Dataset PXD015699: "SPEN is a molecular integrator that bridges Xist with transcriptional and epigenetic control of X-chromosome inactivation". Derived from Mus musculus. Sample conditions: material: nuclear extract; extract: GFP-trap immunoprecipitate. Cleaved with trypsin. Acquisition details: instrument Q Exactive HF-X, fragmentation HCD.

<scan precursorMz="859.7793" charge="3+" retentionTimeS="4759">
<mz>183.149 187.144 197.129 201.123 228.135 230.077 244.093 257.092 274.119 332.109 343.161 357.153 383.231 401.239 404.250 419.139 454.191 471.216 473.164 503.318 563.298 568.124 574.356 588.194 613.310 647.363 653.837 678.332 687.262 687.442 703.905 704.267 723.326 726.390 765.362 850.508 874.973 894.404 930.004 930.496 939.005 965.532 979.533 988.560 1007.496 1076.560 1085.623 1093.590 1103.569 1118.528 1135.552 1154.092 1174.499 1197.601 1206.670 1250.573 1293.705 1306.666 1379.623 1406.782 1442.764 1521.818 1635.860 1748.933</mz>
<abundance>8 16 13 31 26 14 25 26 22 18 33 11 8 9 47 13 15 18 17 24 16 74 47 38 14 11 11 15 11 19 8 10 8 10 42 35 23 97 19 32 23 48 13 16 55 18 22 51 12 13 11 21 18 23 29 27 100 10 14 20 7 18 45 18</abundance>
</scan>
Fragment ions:
563.298 y5+
678.332 y6+
765.362 y7+
894.404 y8+
1007.496 y9+
1135.552 y10+
1250.573 y11+
1379.623 y12+
201.123 b2+
401.239 b4+
1085.623 b10+
1442.764 b13+
1118.528 y10-NH3+
383.231 b4-H2O+
332.109 internal-ESD
419.139 internal-ESDS
Best candidate: LSSLLKESLNLEDQIESDSSELK [very strong, 99%]
Calculated monoisotopic mass: 2576.3069 Da | Error: +3.6 ppm | Intensity explained: 25% | Cleavages seen: 11 of 22 | Measured neutral mass: 2576.316 Da | Order taken from the database: L1-S2, S3-L4, L5-N10, S19-K23